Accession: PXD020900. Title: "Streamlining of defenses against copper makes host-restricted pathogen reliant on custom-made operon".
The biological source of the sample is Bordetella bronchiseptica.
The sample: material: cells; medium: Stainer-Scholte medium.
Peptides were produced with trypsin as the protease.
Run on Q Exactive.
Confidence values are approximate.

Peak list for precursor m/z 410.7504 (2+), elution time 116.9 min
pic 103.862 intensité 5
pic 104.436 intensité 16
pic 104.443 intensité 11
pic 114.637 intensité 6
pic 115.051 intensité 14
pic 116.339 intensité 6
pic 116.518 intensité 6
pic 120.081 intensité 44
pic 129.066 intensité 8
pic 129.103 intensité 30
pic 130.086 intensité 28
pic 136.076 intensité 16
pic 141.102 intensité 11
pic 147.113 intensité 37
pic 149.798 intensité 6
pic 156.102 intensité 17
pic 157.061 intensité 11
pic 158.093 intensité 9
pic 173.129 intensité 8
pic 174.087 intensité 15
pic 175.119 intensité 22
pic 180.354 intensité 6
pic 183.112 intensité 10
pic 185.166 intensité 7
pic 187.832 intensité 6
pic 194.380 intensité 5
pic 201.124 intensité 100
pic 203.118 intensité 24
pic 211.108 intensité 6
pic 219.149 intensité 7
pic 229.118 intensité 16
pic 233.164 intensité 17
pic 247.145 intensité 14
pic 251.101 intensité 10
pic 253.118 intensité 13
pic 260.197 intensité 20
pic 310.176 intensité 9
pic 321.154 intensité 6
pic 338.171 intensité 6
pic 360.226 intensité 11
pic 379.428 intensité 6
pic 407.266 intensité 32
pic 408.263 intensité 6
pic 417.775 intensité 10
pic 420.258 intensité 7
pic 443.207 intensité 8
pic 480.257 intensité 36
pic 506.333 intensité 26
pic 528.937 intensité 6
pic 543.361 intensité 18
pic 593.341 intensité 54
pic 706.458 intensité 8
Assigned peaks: 120.081 [Imm-F]; 129.103 [y1-H2O]; 130.086 [y1-NH3]; 147.113 [y1]; 174.087 [a2]; 260.197 [y2]; 360.226 [int. LVF]; 407.266 [y3]; 506.333 [y4]; 706.458 [y6]
Suggested sequence: NSLVFIK
Confidence: 99%
Also possible: none found
Explained intensity: 30% | Backbone bonds with an ion: 5 of 6 | Precursor neutral mass: 819.486 Da